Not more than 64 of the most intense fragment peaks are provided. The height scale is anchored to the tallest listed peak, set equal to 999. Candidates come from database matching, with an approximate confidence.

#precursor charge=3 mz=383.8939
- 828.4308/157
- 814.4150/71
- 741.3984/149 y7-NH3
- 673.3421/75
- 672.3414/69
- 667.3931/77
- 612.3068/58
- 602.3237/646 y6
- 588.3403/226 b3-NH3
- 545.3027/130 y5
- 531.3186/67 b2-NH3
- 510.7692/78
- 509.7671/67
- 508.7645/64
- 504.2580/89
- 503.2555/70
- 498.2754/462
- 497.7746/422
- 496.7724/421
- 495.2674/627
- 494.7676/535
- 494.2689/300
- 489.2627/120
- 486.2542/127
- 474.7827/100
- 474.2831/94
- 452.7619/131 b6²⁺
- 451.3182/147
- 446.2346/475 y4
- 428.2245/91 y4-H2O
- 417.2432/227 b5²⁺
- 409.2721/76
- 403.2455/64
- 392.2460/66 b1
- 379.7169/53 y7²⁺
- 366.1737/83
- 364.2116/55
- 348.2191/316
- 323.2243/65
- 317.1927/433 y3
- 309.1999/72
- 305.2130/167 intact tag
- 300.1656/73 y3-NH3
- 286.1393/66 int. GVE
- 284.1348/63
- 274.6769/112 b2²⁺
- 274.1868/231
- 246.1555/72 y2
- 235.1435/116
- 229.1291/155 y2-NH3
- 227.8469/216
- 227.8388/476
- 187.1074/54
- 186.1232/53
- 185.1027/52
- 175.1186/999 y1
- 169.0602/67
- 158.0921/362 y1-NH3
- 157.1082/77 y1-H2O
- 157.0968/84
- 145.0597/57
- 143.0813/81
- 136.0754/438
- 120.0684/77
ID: [+304.2071]-SRGVEAAR 99%
PTMs: a TMTpro tag on the N-terminus
Error: +1.1 ppm
Explained intensity: 40%
Bond coverage: 7 of 7
Protein match: Glucose-6-phosphate isomerase (GPI, P06744)
Protein positions: 74-81
Organism: Homo sapiens
Measured neutral mass: 1148.660 Da

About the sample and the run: Material from Homo sapiens was analysed. The sample: method: TMTpro 18-plex, Orbitrap HCD MS2. For digestion, trypsin was used. Peptide fragmentation: HCD.